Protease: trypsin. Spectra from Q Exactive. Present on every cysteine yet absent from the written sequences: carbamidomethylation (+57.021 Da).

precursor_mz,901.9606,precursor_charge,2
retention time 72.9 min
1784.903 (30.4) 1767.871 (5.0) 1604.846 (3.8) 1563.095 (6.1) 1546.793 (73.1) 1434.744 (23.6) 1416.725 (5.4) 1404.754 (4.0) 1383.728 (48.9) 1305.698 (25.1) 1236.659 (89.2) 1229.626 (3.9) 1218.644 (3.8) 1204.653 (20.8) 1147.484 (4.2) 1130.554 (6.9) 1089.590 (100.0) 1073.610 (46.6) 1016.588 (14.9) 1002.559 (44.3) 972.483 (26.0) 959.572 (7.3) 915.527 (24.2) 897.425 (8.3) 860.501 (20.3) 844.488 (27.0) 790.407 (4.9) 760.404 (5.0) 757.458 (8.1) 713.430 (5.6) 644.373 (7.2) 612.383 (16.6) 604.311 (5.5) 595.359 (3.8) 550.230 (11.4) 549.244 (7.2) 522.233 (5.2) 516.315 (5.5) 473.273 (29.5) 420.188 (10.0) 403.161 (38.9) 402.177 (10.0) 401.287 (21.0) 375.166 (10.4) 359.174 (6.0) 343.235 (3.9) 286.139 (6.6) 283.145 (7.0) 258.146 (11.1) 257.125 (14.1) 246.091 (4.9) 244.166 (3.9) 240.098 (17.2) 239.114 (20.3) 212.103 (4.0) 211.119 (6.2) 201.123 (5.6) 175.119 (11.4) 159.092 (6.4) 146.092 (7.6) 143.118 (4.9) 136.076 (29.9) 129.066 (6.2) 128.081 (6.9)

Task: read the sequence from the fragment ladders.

The precursor ion (m/z 901.9606, charge 2+) has a neutral mass of 1801.907 Da.

Stepping through the y ions from the C-terminus, beginning from water plus a proton (19.018):
y1 175.119: +156.101 = R
y3 401.287: +226.168 = a mass that would fit L/I + L/I
y4 516.315: +115.028 = D
y5 644.373: +128.058 = Q
y6 757.458: +113.085 = L/I
y7 844.488: +87.030 = S
y8 915.527: +71.039 = A
y9 1002.559: +87.032 = S
y10 1089.590: +87.031 = S
y11 1236.659: +147.069 = F
y12 1383.728: +147.069 = F
y13 1546.793: +163.065 = Y
Subtracting the last y ion from MH+: 256.12 = a mass that would fit Q + Q

b series, N-terminal residue first, counted from a proton (1.007):
b2 257.125: +256.118 = a mass that would fit Q + Q
b3 420.188: +163.063 = Y

Result: (256.118 Da)YFFSSASLQD(226.168 Da)R, incomplete where a mass is shown. L is written for L/I.

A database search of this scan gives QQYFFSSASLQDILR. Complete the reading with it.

The gap of 256.118 is QQ, calculated 256.117.
The gap of 226.168 is IL, calculated 226.168.
The peptide's calculated mass is 1801.900 Da.

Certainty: 99%
Ion assignments:
ion	m/z
immonium Y	136.08
y1+	175.12
internal SL	201.12
b2-H2O+	239.11
b2-NH3+	240.10
b2+	257.13
y3+	401.29
b3-H2O+	402.18
b3-NH3+	403.16
b3+	420.19
y4+	516.32
b4-H2O+	549.24
b4-NH3+	550.23
y5+	644.37
y6+	757.46
y7+	844.49
y8+	915.53
y9+	1002.56
y10+	1089.59
y11-H2O+	1218.64
y11+	1236.66
y12+	1383.73
y13+	1546.79
Likely interfering peptide: NMITGAAQM(ox)DGGVLVVSAPDGVMPQTK/3 at m/z 901.78, with b2+ 246.09, b3+ 359.17, y4+ 473.27, y5+ 604.31, y7+ 760.40, y9+ 972.48, y11+ 1130.55, y12+ 1229.63